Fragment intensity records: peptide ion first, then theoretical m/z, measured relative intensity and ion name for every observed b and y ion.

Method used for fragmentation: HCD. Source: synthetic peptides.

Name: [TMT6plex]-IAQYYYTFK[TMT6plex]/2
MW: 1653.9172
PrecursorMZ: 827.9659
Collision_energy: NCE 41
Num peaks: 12
343.25 100 b1
376.28 82 y1
414.29 85 b2
523.34 35 y2
542.35 91 b3
624.39 37 y3
705.41 50 b4
787.46 22 y4
868.48 29 b5
950.52 16 y5
1031.54 7 b6
1113.58 8 y6

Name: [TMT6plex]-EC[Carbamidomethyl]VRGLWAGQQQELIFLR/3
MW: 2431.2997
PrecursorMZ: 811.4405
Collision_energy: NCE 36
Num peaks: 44
175.12 72 y1
288.20 11 y2
331.22 6 y5^2+
359.21 11 b1
387.71 12 b4^2+
416.22 8 b5^2+
435.27 22 y3
459.77 1 y7^2+
472.76 5 b6^2+
519.24 7 b2
548.36 16 y4
565.80 16 b7^2+
587.83 3 y9^2+
601.32 18 b8^2+
616.34 2 y10^2+
618.31 7 b3
629.83 14 b9^2+
661.44 28 y5
693.86 31 b10^2+
744.90 2 y12^2+
757.89 32 b11^2+
790.48 30 y6
821.92 26 b12^2+
886.44 100 b13^2+
908.00 4 y15^2+
918.54 28 y7
942.98 64 b14^2+
944.52 6 b6
957.54 5 y16^2+
999.53 36 b15^2+
1037.55 19 y17^2+
1046.60 24 y8
1073.06 12 b16^2+
1129.60 21 b17^2+
1130.60 20 b7
1174.66 11 y9
1201.63 6 b8
1231.68 34 y10
1258.66 5 b9
1302.72 22 y11
1386.71 4 b10
1488.80 9 y12
1601.88 3 y13
1658.90 7 y14

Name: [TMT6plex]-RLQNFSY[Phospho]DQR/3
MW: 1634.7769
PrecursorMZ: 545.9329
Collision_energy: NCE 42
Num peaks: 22
175.12 25 y1
193.64 8 b1^2+
250.18 2 b2^2+
303.18 100 y2
314.21 5 b3^2+
371.23 13 b4^2+
386.27 4 b1
418.20 4 y3
444.77 12 b5^2+
488.28 21 b6^2+
499.36 10 b2
609.80 5 b7^2+
627.41 2 b3
661.23 7 y4
667.31 16 b8^2+
731.34 2 b9^2+
741.46 4 b4
748.27 13 y5
888.53 1 b5
895.33 4 y6
975.56 2 b6
1009.38 2 y7

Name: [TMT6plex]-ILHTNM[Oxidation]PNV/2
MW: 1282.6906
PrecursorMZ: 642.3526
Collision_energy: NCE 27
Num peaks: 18
232.13 5 y2
329.18 100 y3
343.25 5 b1
347.73 1 b4^2+
404.75 19 b5^2+
456.34 9 b2
476.22 15 y4
478.27 80 b6^2+
526.79 7 b7^2+
583.81 75 b8^2+
590.26 3 y5
593.40 16 b3
691.31 3 y6
694.44 11 b4
808.49 21 b5
828.37 3 y7
941.45 2 y8
955.52 57 b6

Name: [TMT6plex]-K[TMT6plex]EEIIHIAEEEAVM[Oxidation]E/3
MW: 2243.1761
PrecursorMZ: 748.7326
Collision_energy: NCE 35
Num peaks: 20
148.06 3 y1
295.10 44 y2
358.74 1 b2^2+
394.16 5 y3
423.26 6 b3^2+
479.80 11 b4^2+
536.34 31 b5^2+
587.43 2 b1
604.87 100 b6^2+
661.42 38 b7^2+
696.93 30 b8^2+
761.46 23 b9^2+
825.98 18 b10^2+
845.51 4 b3
890.50 25 b11^2+
926.02 13 b12^2+
958.60 5 b4
975.55 1 b13^2+
1071.68 10 b5
1208.74 2 b6

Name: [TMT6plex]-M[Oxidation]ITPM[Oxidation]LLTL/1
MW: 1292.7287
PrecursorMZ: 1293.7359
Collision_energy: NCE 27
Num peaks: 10
377.21 14 b1
490.29 24 b2
591.34 100 b3
703.41 34 y6
804.45 6 y7
835.43 9 b5
917.54 1 y8
948.51 21 b6
1061.59 39 b7
1162.64 25 b8

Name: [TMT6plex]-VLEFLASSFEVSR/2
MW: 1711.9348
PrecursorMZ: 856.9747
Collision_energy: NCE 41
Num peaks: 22
175.12 54 y1
262.15 15 y2
329.24 100 b1
361.22 37 y3
442.32 43 b2
490.26 8 y4
571.37 87 b3
637.33 9 y5
718.43 84 b4
724.36 10 y6
811.39 14 y7
831.52 42 b5
882.43 26 y8
902.55 24 b6
989.59 11 b7
995.52 21 y9
1076.62 5 b8
1142.58 32 y10
1271.63 23 y11
1352.73 4 b10
1384.71 35 y12
1538.83 10 b12

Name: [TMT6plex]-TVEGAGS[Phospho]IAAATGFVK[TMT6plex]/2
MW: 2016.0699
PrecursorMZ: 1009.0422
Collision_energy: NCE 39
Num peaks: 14
331.22 50 b1
376.28 100 y1
430.29 35 b2
475.34 29 y2
559.33 41 b3
616.35 20 b4
679.43 25 y4
687.39 20 b5
744.41 14 b6
780.48 21 y5
851.52 11 y6
922.56 13 y7
993.59 12 y8
1106.68 4 y9

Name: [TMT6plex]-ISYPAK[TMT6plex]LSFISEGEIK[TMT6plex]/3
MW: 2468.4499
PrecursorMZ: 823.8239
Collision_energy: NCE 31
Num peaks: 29
343.25 35 b1
376.28 38 y1
430.29 22 b2
489.36 27 y2
559.85 27 b6^2+
593.35 27 b3
616.39 41 b7^2+
618.40 8 y3
659.91 43 b8^2+
675.42 46 y4
733.44 70 b9^2+
761.44 5 b5
789.99 100 b10^2+
804.47 30 y5
833.50 41 b11^2+
855.02 8 y11^2+
890.53 8 y12^2+
891.50 86 y6
898.02 57 b12^2+
926.53 11 b13^2+
939.06 100 y13^2+
991.06 62 b14^2+
1004.58 38 y7
1020.59 27 y14^2+
1047.60 35 b15^2+
1064.11 95 y15^2+
1151.65 19 y8
1238.68 27 y9
1351.77 14 y10

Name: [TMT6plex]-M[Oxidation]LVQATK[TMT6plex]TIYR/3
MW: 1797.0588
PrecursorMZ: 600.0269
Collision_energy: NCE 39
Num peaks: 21
175.12 100 y1
338.18 9 y2
377.21 18 b1
451.27 9 y3
455.29 14 y5^2+
490.29 18 b2
505.81 9 y6^2+
541.33 18 y7^2+
552.31 9 y4
589.36 18 b3
605.36 32 y8^2+
623.88 14 b7^2+
654.90 36 y9^2+
674.41 14 b8^2+
711.44 41 y10^2+
717.42 9 b4
812.48 9 b10^2+
909.57 5 y5
1010.62 5 y6
1081.66 9 y7
1209.72 9 y8

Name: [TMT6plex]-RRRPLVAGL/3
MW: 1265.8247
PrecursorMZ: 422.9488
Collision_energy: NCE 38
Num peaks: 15
132.10 100 y1
189.12 67 y2
193.64 6 b1^2+
260.16 4 y3
271.69 3 b2^2+
349.74 10 b3^2+
386.27 11 b1
398.27 6 b4^2+
454.81 28 b5^2+
504.34 49 b6^2+
539.86 24 b7^2+
542.37 5 b2
568.37 35 b8^2+
569.37 24 y6
725.47 3 y7